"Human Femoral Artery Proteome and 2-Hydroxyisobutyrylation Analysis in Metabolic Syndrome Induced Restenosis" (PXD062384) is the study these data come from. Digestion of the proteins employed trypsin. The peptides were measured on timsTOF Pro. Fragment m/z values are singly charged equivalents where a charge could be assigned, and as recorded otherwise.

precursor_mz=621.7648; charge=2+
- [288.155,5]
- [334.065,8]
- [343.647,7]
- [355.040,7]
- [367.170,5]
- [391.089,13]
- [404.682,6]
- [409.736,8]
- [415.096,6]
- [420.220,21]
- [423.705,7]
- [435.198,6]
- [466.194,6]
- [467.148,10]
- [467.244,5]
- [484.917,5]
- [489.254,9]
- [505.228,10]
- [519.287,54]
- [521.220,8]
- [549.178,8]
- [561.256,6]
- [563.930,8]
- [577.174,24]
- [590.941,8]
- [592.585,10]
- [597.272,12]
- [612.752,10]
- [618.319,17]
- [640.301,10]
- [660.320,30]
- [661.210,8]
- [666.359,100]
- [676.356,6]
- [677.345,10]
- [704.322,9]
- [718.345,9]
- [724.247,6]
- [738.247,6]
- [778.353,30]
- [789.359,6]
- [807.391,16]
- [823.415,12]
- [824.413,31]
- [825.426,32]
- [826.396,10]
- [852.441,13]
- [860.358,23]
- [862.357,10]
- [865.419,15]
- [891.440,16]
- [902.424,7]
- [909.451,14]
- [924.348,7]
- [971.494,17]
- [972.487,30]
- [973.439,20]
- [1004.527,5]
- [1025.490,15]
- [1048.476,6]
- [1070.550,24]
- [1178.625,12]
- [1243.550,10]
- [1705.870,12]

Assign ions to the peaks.
420.220 y4; 519.287 y5 +V; 666.359 y6 +F; 852.441 y7 +W; 909.451 y8 +G; 334.065 b3 +CDD; 391.089 b4 +G; 577.174 b5 +W; 724.247 b6 +F; 891.440 y8-H2O; 561.256 y10-H2O²⁺; 549.178 a5; 612.752 prec-H2O²⁺

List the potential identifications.
CDDGWFVGTSR (0.99)

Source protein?
Sorbin and SH3 domain-containing protein 1 (SORBS1, Q9BX66), residues 1264 to 1274; it is shared, with other genes numbering 1.